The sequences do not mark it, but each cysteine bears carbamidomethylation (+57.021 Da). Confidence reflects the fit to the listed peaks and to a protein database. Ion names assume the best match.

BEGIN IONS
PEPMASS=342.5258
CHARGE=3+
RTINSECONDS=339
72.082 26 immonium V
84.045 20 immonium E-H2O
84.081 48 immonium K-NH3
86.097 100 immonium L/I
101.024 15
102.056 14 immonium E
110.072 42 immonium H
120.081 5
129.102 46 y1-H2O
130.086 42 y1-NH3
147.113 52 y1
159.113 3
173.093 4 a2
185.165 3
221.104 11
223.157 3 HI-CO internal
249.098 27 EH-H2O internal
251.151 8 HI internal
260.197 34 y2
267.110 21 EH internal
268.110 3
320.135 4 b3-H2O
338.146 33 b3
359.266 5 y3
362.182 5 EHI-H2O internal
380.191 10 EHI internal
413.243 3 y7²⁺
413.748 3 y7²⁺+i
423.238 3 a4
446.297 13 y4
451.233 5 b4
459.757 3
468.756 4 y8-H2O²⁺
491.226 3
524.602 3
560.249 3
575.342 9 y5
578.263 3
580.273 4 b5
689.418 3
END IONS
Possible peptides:
- AEHIESVIK (near certain)
PTMs: none
Elemental formula: C45H76N12O15
Theoretical neutral mass: 1024.5553 Da
Precursor mass error: +0.3 ppm
Share of listed intensity explained: 91%
Bonds covered: 7 of 8
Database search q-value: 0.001
Residues whose order the peaks leave open: A1-E2

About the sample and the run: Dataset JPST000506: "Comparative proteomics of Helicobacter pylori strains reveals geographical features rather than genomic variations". Proteolysis was carried out with trypsin.